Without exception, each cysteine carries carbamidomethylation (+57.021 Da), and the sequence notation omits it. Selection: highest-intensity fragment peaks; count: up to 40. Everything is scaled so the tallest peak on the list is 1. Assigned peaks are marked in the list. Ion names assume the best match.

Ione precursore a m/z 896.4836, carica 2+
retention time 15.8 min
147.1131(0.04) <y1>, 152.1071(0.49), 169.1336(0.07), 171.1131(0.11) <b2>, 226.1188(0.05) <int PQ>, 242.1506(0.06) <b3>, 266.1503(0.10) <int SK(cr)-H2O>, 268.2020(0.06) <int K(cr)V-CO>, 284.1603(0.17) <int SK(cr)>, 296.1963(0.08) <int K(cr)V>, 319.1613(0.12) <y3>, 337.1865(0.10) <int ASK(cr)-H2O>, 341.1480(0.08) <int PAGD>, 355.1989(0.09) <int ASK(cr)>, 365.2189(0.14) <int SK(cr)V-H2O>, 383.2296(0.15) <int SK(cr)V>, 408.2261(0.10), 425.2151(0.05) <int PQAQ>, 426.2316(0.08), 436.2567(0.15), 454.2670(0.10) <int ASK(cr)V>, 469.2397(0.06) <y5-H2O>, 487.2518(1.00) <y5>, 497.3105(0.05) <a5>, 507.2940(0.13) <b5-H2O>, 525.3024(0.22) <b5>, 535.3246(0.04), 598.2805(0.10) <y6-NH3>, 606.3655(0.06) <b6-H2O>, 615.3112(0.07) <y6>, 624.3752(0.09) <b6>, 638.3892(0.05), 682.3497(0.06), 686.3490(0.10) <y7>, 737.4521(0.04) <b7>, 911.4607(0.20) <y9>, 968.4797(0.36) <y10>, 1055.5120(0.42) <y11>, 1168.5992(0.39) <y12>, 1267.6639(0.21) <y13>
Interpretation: VAASK(cr)VLSGPQAQPAGDK (0.99)
Chemical formula: C78H130N22O26; Calculated monoisotopic mass: 1790.9527 Da; Mass error: -0.0 ppm; Matched intensity: 83%; Bonds covered: 12 of 17; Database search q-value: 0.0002; Source protein: 6-phosphogluconate dehydrogenase, decarboxylating (gnd, P00350); Protein positions: 297-314; Order not fixed by the main ion series: V1-A2, S4-K5, P10-Q11, P14-A15, G16-D17

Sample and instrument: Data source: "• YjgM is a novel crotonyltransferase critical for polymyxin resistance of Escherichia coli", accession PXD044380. The sample under study is from Escherichia coli. The sample: material: whole-cell protein; genotype: wild type; extract: crotonyl-lysine peptide enrichment. Proteins were subjected to digestion with trypsin. The peptide ions were fragmented by HCD; the mass spectrometer was Q Exactive.